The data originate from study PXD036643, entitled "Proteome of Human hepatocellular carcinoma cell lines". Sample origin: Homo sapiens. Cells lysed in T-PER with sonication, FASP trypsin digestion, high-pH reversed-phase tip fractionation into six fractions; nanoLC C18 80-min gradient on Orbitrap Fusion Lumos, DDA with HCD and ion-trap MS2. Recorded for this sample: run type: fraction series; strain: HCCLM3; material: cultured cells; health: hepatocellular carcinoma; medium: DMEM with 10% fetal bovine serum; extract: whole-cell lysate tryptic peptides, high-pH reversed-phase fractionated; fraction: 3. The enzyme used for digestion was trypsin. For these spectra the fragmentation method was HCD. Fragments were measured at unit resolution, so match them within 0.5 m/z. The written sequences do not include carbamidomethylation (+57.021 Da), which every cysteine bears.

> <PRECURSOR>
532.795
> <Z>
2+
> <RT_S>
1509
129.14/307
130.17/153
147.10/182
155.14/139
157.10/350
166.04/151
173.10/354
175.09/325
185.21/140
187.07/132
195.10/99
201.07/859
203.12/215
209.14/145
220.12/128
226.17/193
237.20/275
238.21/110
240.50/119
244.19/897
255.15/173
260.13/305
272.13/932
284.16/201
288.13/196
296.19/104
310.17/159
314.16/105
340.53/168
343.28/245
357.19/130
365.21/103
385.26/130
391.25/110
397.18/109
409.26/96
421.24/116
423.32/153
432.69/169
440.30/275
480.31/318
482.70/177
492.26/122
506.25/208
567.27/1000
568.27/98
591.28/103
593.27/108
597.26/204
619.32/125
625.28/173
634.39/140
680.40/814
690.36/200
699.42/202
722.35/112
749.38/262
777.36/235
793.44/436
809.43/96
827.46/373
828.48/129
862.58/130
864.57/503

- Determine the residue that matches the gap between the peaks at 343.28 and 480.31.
  The residue matching the gap of 137.03 is histidine (H), residue mass 137.06.

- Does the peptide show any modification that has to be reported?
  No modification to report.

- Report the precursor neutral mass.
  M = (m/z − 1.00728) × 2 = 1063.575 Da.

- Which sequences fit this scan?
  AEALLSHAPR
P(correct): 0.99

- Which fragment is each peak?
  567.27 [y5]; 272.13 [y2 or b3]; 244.19 [a3]; 201.07 [b2]; 680.40 [y6]; 864.57 [y8]; 793.44 [y7]; 173.10 [a2]; 157.10 [y1-H2O]; 175.09 [y1]; 480.31 [y4]; 343.28 [y3]; 284.16 [y5++]; 255.15 [y2-NH3 or b3-NH3]; 385.26 [b4]; 357.19 [a4]; 722.35 [b7]; 568.27 [y5 isotope]

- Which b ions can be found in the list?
  b2, b4 and b7.

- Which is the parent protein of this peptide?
  Cyclin-dependent kinase 16 (CDK16, Q00536), residues 405 to 414.

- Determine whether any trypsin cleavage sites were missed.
  No site was missed.

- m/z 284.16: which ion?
  The signal at m/z 284.16 is annotated y5++: the last 5 residues (SHAPR), charge 2+.